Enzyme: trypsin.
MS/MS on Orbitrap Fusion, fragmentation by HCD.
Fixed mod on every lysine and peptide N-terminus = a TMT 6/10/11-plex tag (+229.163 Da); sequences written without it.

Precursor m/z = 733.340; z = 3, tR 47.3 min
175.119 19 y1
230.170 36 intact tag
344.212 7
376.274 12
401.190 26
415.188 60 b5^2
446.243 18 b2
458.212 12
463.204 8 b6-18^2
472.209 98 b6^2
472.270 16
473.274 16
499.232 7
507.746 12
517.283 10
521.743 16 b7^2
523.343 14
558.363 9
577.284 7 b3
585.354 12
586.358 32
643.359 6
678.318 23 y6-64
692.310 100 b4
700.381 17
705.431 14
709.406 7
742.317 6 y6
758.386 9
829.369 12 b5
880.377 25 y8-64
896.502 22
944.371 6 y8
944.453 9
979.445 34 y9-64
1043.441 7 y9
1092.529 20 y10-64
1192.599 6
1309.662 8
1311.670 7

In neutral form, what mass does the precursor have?
Multiplying (m/z − 1.00728) by 3 gives a neutral mass of 2196.998 Da.

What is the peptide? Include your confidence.
1. TDMDHNVIVSDYAAM[+15.9949]DR (prob. 99%)

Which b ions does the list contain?
b2, b3, b4, b5, b6 and b7.

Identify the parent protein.
T-complex protein 1 subunit delta (CCT4, Q9VK69), residues 252 to 268.